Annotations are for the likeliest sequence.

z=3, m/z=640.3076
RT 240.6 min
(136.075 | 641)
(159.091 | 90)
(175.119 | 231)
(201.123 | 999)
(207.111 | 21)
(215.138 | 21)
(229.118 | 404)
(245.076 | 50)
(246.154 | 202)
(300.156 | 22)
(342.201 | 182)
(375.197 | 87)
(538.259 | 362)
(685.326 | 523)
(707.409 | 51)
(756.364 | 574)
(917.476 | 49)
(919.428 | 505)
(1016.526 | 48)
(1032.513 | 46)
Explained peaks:
175.119 y1
246.154 y2
375.197 y3
538.259 y4
685.326 y5
756.364 y6
919.428 y7
1032.513 y8
229.118 b2
342.201 b3
201.123 a2
215.138 internal TL
245.076 internal DE
300.156 internal LAD
136.075 immonium Y
Match: DILADEETLYAFYEAR
ID confidence: confident
Molecular formula: C87H127N19O30
Monoisotopic mass: 1917.8996 Da
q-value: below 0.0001
Measured neutral mass: 1917.901 Da
Residues the ladder does not order: D1-I2, A4-T8

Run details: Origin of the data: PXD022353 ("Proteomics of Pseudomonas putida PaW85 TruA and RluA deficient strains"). The sample was prepared from Pseudomonas putida KT2440. Conditions of this sample: strain: PaW85 (KT2440 isogenic); material: whole cells; genotype: wild type; medium: M9 glucose + casamino acids; time: mid-log phase. The enzyme used for digestion was trypsin. Instrument used: LTQ Orbitrap XL.